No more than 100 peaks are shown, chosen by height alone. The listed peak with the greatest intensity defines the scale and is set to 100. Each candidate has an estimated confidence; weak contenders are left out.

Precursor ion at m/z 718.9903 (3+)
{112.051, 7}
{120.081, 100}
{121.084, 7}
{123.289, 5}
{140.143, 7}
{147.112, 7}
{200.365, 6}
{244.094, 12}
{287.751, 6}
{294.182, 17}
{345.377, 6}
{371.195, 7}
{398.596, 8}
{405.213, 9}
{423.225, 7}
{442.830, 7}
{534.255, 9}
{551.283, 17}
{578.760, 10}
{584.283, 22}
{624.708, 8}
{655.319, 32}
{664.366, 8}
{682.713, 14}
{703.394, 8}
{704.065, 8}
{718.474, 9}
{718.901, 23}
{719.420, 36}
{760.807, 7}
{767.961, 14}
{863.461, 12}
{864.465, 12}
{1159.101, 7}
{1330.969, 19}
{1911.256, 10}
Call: ATS[+79.9663]NVFAMFDQAQIQEFK 0.55; else AT[+79.9663]SNVFAMFDQAQIQEFK 0.35
Observed mass: 2153.949 Da
Peak identities, taking the likeliest candidate:
120.081	imm(F)
121.084	imm(F) 13C
147.112	y1
244.094	int DQ
294.182	y2
371.195	int IQE
405.213	y3-H2O
423.225	y3
534.255	y4-NH3
551.283	y4
664.366	y5
863.461	y7
864.465	y7 13C

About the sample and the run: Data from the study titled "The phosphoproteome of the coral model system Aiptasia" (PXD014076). Sampled organism(s): Exaiptasia diaphana. Experimental condition: material: whole anemones; extract: TiO2 phosphopeptide enrichment after high pH fractionation. Enzyme used for proteolysis: trypsin. These are deconvoluted peaks, so an ion of higher charge, the precursor included, can appear at its 1+ m/z.